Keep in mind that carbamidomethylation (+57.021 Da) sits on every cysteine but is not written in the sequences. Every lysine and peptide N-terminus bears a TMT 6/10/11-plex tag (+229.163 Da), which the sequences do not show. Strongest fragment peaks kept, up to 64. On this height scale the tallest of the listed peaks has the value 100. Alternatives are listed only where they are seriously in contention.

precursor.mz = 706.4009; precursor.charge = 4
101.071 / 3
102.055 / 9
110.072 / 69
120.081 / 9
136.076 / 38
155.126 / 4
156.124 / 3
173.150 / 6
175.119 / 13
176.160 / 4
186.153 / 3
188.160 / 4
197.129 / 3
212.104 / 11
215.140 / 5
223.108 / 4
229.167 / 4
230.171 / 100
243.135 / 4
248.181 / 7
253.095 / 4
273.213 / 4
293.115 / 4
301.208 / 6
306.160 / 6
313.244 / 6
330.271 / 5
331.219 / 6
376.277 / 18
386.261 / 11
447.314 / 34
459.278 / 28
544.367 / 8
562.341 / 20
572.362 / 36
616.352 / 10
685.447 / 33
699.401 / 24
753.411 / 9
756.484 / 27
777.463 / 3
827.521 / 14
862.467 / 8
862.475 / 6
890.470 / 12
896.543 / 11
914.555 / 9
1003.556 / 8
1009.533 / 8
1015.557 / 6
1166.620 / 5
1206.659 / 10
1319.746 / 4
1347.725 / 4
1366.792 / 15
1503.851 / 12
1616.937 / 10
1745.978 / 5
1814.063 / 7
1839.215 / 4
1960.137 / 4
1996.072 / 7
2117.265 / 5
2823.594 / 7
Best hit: TQILAASYELHKFYHDAK
Estimated probability: 99%
PTMs: only the fixed ones
Calculated monoisotopic mass: 2821.5735 Da
Cleavages seen: 17 of 17
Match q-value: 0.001
Protein match: Spectrin beta chain, non-erythrocytic 1 (SPTBN1, Q01082)
Location: 1798-1815
Taxon: Homo sapiens
Peak labels:
101.071: immonium Q
102.055: immonium E
110.072: immonium H
120.081: immonium F
136.076: immonium Y
215.140: EL-CO internal
230.171: tag ion
243.135: EL internal
253.095: HD internal
293.115: YE internal
331.219: b1
376.277: y1
447.314: y2
459.278: b2
544.367: a3
562.341: y3
572.362: b3
685.447: b4
699.401: y4
756.484: b5
827.521: b6
862.467: y5
896.543: b7-H2O
914.555: b7
1009.533: y6
1206.659: b9
1319.746: b10
1366.792: y7
1503.851: y8
1616.937: y9
1745.978: y10
1814.063: b12
1996.072: y12

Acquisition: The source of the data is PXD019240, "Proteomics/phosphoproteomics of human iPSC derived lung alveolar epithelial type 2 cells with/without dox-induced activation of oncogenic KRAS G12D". Origin (species): Homo sapiens. Sample conditions: strain: iPSC line with NKX2-1 GFP and SFTPC tdTomato reporters; material: iPSC-derived alveolar epithelial type 2 cells; genotype: doxycycline-inducible KRAS G12D in AAVS1; extract: whole proteome; tmt mix: doxycycline vs vehicle. The protein sample was treated with trypsin for digestion. Measurements were performed with Q Exactive HF-X as the instrument. The peak lists were processed by MaxQuant, which moves fragments of known charge to their 1+ m/z.